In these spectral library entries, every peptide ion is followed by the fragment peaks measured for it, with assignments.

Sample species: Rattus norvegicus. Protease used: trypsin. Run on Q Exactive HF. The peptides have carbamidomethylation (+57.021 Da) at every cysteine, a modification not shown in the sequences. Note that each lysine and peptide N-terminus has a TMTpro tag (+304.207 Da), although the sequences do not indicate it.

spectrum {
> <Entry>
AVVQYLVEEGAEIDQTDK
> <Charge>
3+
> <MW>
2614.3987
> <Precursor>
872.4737
n	M/Z	rel. int.	ion
1	120.081	2
2	136.076	32	imm Y
3	185.165	2	internal LV-CO
4	201.087	3	internal AE
5	201.123	2	internal VE-CO
6	213.160	2	internal LV
7	229.118	5	internal VE
8	230.170	3
9	241.082	4	internal EE-H2O
10	244.093	2	internal DQ
11	258.108	4	internal EGA
12	259.092	4	internal EE
13	277.155	2	internal YL
14	298.104	3	internal EEG-H2O
15	305.214	4	cleaved tag
16	316.114	5	internal EEG
17	323.225	2
18	342.200	2	internal LVE
19	358.159	3	internal VEE
20	369.140	4
21	376.252	6	b1
22	387.151	3	internal EEGA
23	388.288	4
24	451.320	23	y1
25	475.320	15	b2
26	498.183	2
27	516.193	2
28	522.357	2
29	566.347	20	y2
30	574.388	24	b3
31	591.415	2
32	667.395	24	y3
33	674.452	2	a4
34	701.444	2
35	702.447	78	b4
36	777.443	3	y4-H2O
37	778.426	8	y4-NH3
38	795.453	14	y4
39	837.516	6	a5
40	848.483	2	b5-NH3
41	865.510	100	b5
42	875.443	2
43	892.469	3	y5-H2O
44	893.457	3	y5-NH3
45	910.480	38	y5
46	950.600	3	a6
47	961.569	2	b6-NH3
48	978.594	76	b6
49	1023.564	16	y6
50	1049.666	2	a7
51	1077.663	47	b7
52	1134.597	2	y7-H2O
53	1152.607	9	y7
54	1206.706	14	b8
55	1223.644	3	y8
56	1280.666	7	y9
57	1335.747	5	b9
58	1392.768	3	b10
59	1409.709	3	y10
60	1538.751	3	y11
61	1588.848	3
62	1592.850	2	b12
63	1968.050	2
64	2116.120	4
}
Probability: 99%

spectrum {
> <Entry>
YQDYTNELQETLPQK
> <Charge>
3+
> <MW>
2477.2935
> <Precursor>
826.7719
n	M/Z	rel. int.	ion
1	110.071	1
2	115.086	1
3	136.076	7	imm Y
4	213.087	2
5	216.098	3	internal TN
6	225.123	1
7	226.082	2
8	226.119	2	internal PQ
9	230.170	2
10	240.098	2	internal QE-H2O
11	241.082	2
12	242.150	4	internal LQ
13	244.093	5	internal QD
14	258.108	4	internal QE
15	305.214	3	cleaved tag
16	323.135	4
17	323.225	2
18	324.119	3
19	341.145	7	internal QET-H2O
20	345.140	3	internal TNE
21	357.176	1	internal NEL
22	359.156	1	internal QET
23	371.193	1	internal ELQ
24	388.288	2
25	451.320	19	y1
26	454.229	1
27	468.278	5	b1
28	561.369	1	y2-H2O
29	562.352	4	y2-NH3
30	579.379	8	y2
31	596.336	7	b2
32	641.395	1
33	659.404	3	y3-NH3
34	675.429	2
35	676.431	100	y3
36	711.364	22	b3
37	767.424	1
38	789.515	6	y4
39	822.464	2
40	846.432	3	a4
41	874.426	24	b4
42	890.563	3	y5
43	957.463	11	b5-H2O
44	975.474	25	b5
45	1019.606	2	y6
46	1071.505	6	b6-H2O
47	1089.516	13	b6
48	1124.593	2
49	1183.524	2
50	1190.564	4	a7
51	1200.544	6	b7-H2O
52	1218.560	63	b7
53	1220.553	2
54	1286.624	2
55	1303.649	2	a8
56	1314.620	4	b8-NH3
57	1331.644	21	b8
58	1442.678	2	b9-NH3
59	1459.702	3	b9
60	1491.762	3
61	1496.779	5
62	1588.745	4	b10
63	1652.898	11
64	1671.783	2	b11-H2O
}
Probability: 99%

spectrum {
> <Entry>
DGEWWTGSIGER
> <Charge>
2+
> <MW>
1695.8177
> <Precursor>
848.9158
n	M/Z	rel. int.	ion
1	110.071	9
2	158.092	2	y1-NH3
3	159.091	4	imm W
4	175.119	9	y1
5	230.170	6
6	233.180	2
7	305.214	5	cleaved tag
8	323.225	5
9	344.156	2	y3-NH3
10	361.183	2	y3
11	388.288	2
12	420.241	8	b1
13	451.320	9
14	465.244	10
15	474.267	2	y4
16	508.341	3
17	561.300	2	y5
18	578.310	2	a3
19	580.362	5
20	606.305	8	b3
21	607.409	2
22	618.320	4	y6
23	663.346	4
24	694.406	13
25	705.375	2
26	719.368	5	y7
27	760.361	2
28	764.389	3	a4
29	778.372	10
30	792.385	9	b4
31	793.474	13
32	892.542	4
33	905.446	3	y8
34	906.452	3	y8 iso1
35	907.414	19
36	950.466	3	a5
37	963.580	2
38	978.463	2	b5
39	979.468	2	b5 iso1
40	1020.498	12
41	1079.515	3	b6
42	1089.521	9
43	1091.526	17	y9
44	1107.531	10
45	1202.606	4
46	1205.551	2	b8-H2O
47	1223.563	3	b8
48	1259.578	2	y11-H2O
49	1277.591	35	y11
50	1307.647	3
51	1392.615	2
52	1467.661	4
53	1493.676	2
54	1497.681	2
55	1519.668	6
56	1523.684	13
57	1536.689	39
58	1540.703	71
59	1565.687	8
60	1581.721	3
61	1653.801	2
62	1678.812	5
63	1696.823	100	prec
64	2385.275	2
}
Probability: 99%

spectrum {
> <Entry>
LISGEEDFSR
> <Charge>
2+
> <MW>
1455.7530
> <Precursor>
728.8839
n	M/Z	rel. int.	ion
1	110.071	10
2	112.087	2	imm R-NH3
3	120.081	10	imm F
4	136.076	5
5	158.092	2	y1-NH3
6	173.128	2
7	173.149	1
8	175.119	9	y1
9	183.149	1
10	230.170	9
11	232.177	2
12	233.165	2
13	233.180	3
14	245.124	2	y2-NH3
15	262.151	2	y2
16	297.155	1
17	305.214	11	cleaved tag
18	323.225	6
19	345.155	2
20	348.159	2
21	388.288	3
22	390.303	5	a1
23	392.192	1	y3-NH3
24	404.283	2
25	409.219	23	y3
26	418.298	13	b1
27	434.256	2
28	440.283	7
29	451.320	12
30	524.246	6	y4
31	531.382	6	b2
32	548.373	9
33	565.363	3
34	603.378	2
35	618.414	3	b3
36	626.347	2
37	653.288	5	y5
38	675.436	2	b4
39	677.417	5
40	719.878	3	prec-H2O²⁺
41	764.447	6
42	804.478	4	b5
43	839.353	3	y7
44	926.385	9	y8
45	933.521	3	b6
46	1039.468	10	y9
47	1048.547	14	b7
48	1053.578	4
49	1152.552	3
50	1186.538	1
51	1195.619	1	b8
52	1208.695	5
53	1209.573	1
54	1224.583	3
55	1227.597	5
56	1278.600	7
57	1281.612	10
58	1284.614	6
59	1295.621	52
60	1300.636	100
61	1328.627	11
62	1342.664	6
63	1455.844	33
64	1456.759	89	prec
}
Probability: 99%

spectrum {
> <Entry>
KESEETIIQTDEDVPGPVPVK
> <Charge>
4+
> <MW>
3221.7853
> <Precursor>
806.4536
n	M/Z	rel. int.	ion
1	110.071	3
2	155.081	10	internal PG
3	169.133	16	internal VP-CO
4	197.128	4	internal VP
5	217.082	2	internal ES
6	226.155	3
7	230.170	4
8	242.150	2	internal IQ
9	245.077	3	internal DE
10	252.134	7	internal PGP
11	254.148	2	internal VPG
12	305.214	3	cleaved tag
13	323.208	23
14	351.203	17	internal VPGP
15	385.256	3
16	434.257	2
17	451.320	20	y1
18	461.152	3	internal TDED
19	522.357	3
20	550.389	6	y2
21	562.316	4
22	571.200	3
23	589.210	3
24	645.441	3
25	647.442	100	y3
26	647.861	6	b6-H2O²⁺
27	659.416	3
28	675.400	12
29	746.511	2	y4
30	778.456	4
31	843.565	6	y5
32	866.559	2	b2
33	900.583	5	y6
34	997.637	53	y7
35	1082.635	4	b4
36	1211.677	10	b5
37	1227.572	3
38	1268.696	3
39	1284.730	3	a6
40	1312.725	42	b6
41	1381.774	3
42	1381.785	3
43	1397.814	11	a7
44	1407.800	15	b7-H2O
45	1425.809	69	b7
46	1450.676	4
47	1455.691	6
48	1510.896	2	a8
49	1538.893	51	b8
50	1638.957	3	a9
51	1666.951	29	b9
52	1749.987	2	b10-H2O
53	1767.999	6	b10
54	1865.010	3	b11-H2O
55	1883.026	12	b11
56	1970.974	3
57	2012.071	6	b12
58	2109.080	10	b13-H2O
59	2127.096	50	b13
60	2198.172	2	a14
61	2226.168	6	b14
62	2257.074	3
63	2261.085	5
64	2416.210	29
}
Probability: 99%

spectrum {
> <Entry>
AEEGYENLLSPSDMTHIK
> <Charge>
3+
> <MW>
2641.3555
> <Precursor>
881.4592
n	M/Z	rel. int.	ion
1	110.071	30	imm H
2	120.081	21
3	136.076	61	imm Y
4	138.055	17
5	175.119	15
6	204.087	12
7	230.170	21
8	244.093	7	internal EN
9	251.103	8
10	293.113	12	internal YE
11	300.119	12	internal PSD
12	305.214	16	cleaved tag
13	323.225	27
14	348.257	8	a1
15	376.252	12	b1
16	388.289	8
17	451.320	83	y1
18	505.295	14	b2
19	564.404	53	y2
20	634.337	21	b3
21	650.332	18
22	669.266	12	internal PSDMTH
23	691.358	62	b4
24	696.339	8
25	701.463	54	y3
26	756.451	7
27	782.351	10
28	790.387	15
29	802.512	20	y4
30	808.401	28
31	826.426	11	a5
32	836.412	9	b5-H2O
33	854.422	68	b5
34	861.428	14
35	869.383	8
36	879.438	29
37	933.551	9	y5
38	983.464	74	b6
39	993.480	15
40	1048.579	11	y6
41	1064.519	35
42	1072.530	9
43	1076.546	9
44	1097.507	100	b7
45	1121.538	7
46	1136.613	11
47	1183.598	9
48	1210.591	78	b8
49	1215.660	9
50	1233.665	96
51	1306.577	8
52	1320.698	61
53	1323.589	8
54	1324.684	22
55	1393.697	8
56	1411.711	21
57	1433.782	19
58	1607.811	8
59	2389.335	19
60	2483.236	12
61	2483.464	10
62	2487.250	18
63	2487.476	32
64	2545.458	25
}
Probability: 99%